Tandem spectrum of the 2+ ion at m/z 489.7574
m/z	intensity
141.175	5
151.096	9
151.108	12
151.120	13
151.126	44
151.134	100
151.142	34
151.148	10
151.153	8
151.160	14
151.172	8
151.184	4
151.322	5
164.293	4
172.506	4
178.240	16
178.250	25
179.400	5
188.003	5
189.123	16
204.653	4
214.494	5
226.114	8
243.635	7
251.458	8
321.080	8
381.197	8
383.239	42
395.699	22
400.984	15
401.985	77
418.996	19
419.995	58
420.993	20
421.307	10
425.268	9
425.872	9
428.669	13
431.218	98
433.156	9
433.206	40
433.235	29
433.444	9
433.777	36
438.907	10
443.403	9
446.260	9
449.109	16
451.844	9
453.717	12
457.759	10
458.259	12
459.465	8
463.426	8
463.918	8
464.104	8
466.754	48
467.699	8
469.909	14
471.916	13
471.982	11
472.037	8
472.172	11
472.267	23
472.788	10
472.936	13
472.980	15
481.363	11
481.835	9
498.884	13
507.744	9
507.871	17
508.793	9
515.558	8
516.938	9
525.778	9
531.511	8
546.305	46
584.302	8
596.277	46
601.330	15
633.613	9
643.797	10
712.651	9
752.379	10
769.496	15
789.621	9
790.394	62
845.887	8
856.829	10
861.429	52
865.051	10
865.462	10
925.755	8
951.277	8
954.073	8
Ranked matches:
* [+42.0106]-ALRYPM[+15.9949]AV, probability 99%
Modifications: acetylation on the N-terminus and oxidation on M6
Elemental formula: C44H71N11O12S
Monoisotopic mass: 977.5004 Da
Share of listed intensity explained: 29%
Bond coverage: 6 of 7
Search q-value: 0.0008
Protein match: Large ribosomal subunit protein eL36 (RPL36, Q9Y3U8)
Taxon: Homo sapiens
Measured neutral mass: 977.500 Da
Order not fixed by the main ion series: P5-M6
Annotated peaks: 189.123 y2, 383.239 b3, 395.699 b6 2+, 431.218 b7 2+, 433.206 y4, 433.235 y7 2+, 457.759 parent-CH4SO 2+, 546.305 b4, 596.277 y5, 752.379 y6, 790.394 b6, 861.429 b7, 865.462 y7

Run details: Sampled organism(s): Homo sapiens. No protease was added before measurement. Fragmentation used: CID.